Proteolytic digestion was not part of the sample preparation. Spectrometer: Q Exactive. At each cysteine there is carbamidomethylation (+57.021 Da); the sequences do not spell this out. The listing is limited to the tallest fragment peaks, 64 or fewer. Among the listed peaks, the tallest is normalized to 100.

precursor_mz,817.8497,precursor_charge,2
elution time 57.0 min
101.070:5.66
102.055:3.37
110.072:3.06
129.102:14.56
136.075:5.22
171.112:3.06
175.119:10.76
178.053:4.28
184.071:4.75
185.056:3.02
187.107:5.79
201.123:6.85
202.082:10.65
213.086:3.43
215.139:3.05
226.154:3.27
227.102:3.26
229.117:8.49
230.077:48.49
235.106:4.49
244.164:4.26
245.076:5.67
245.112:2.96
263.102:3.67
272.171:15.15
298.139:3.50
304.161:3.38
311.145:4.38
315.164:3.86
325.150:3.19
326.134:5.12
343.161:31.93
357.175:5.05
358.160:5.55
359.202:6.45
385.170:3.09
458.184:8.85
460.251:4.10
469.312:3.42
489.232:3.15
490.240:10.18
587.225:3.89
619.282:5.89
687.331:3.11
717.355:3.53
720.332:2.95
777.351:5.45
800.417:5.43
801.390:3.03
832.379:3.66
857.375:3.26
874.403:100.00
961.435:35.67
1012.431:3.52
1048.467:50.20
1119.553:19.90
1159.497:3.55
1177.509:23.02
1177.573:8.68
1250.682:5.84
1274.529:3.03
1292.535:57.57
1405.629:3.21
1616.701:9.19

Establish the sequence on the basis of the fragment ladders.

With a charge of 2+, the precursor at m/z 817.8497 amounts to 1633.685 Da as a neutral molecule.

y-ion ladder, read starting at the C-terminus, from H2O plus a proton (19.018):
y1 175.119: +156.101 = R
y2 304.161: +129.042 = E
y3 490.240: +186.079 = W
y4 619.282: +129.042 = E
y5 720.332: +101.050 = T
y6 777.351: +57.019 = G
y7 874.403: +97.052 = P
y8 961.435: +87.032 = S
y9 1048.467: +87.032 = S
y10 1177.509: +129.042 = E
y11 1292.535: +115.026 = D
y12 1405.629: +113.094 = L/I
From the last y ion to the intact peptide (MH+): 229.06 = perhaps D + N (order unknown)

b ladder as read from the N-terminus, with a proton (1.007) as the base:
b2 230.077: +229.070 = perhaps D + N (order unknown)
b3 343.161: +113.084 = L/I
b4 458.184: +115.023 = D
b5 587.225: +129.041 = E

So far the sequence reads [gap 229.070]LDESSPGTEWER, with masses in place of the unread parts. Read L as L or I.

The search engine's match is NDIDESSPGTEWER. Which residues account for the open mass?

- ND: calculated 229.070, observed 229.070
Its calculated mass is 1633.686 Da, and the precursor gives 1633.685.

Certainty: 0.99
Assignments:
102.055	Imm-E
175.119	y1
201.123	internal DI-CO
202.082	a2
229.117	internal DI
230.077	b2
245.076	internal DE
304.161	y2
315.164	a3
325.150	b3-H2O
326.134	b3-NH3
343.161	b3
358.160	internal IDE
385.170	internal PGTE
458.184	b4
490.240	y3
587.225	b5
619.282	y4
720.332	y5
777.351	y6
857.375	y7-NH3
874.403	y7
961.435	y8
1048.467	y9
1159.497	y10-H2O
1177.509	y10
1274.529	y11-H2O
1292.535	y11
1405.629	y12